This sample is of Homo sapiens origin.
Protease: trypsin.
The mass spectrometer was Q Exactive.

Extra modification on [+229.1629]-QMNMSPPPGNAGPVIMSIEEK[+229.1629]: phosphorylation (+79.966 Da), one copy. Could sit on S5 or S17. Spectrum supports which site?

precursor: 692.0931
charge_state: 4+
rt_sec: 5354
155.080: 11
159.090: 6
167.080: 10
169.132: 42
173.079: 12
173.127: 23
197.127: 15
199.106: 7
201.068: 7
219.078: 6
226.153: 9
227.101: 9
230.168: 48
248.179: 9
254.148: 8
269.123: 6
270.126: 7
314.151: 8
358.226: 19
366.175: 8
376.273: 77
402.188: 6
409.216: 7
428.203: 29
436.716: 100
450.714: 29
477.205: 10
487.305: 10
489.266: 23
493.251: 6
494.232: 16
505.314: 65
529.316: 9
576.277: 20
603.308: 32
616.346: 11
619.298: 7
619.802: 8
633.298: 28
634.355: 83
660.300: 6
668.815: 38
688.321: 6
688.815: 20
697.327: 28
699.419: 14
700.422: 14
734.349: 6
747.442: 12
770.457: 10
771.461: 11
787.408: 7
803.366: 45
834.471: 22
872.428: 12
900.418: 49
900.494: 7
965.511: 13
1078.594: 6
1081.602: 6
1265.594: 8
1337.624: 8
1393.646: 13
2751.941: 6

Compatible with y5 at 834.471, y6 at 965.511 and y7 at 1078.594: S5. Not compatible: S17. The site of modification is S5; the peptide is [+229.1629]-QMNMS[+79.9663]PPPGNAGPVIMSIEEK[+229.1629].

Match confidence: 99%
Fragment ions:
y1 +K[+229.1629] 376.27
y2 +E 505.31
y3 +E 634.36
y4 +I 747.44
y5 +S 834.47
y6 +M 965.51
y7 +I 1078.59
b1 +[+229.1629]-Q 358.23
b2 +M 489.27
b3 +N 603.31
b4 +M 734.35
y2-H2O 487.31
y3-H2O 616.35
b5-H3PO4 803.37
b6-H3PO4 900.42
b10-H3PO4 1265.59
b12-H3PO4 1393.65
internal-PG 155.08
internal-PV-CO 169.13
internal-PV 197.13
internal-MS-H2O 201.07
internal-MS 219.08
internal-GPV 254.15
internal-PGN 269.12
internal-PPGN 366.18
internal-PPGNAG 494.23
intact tag 230.17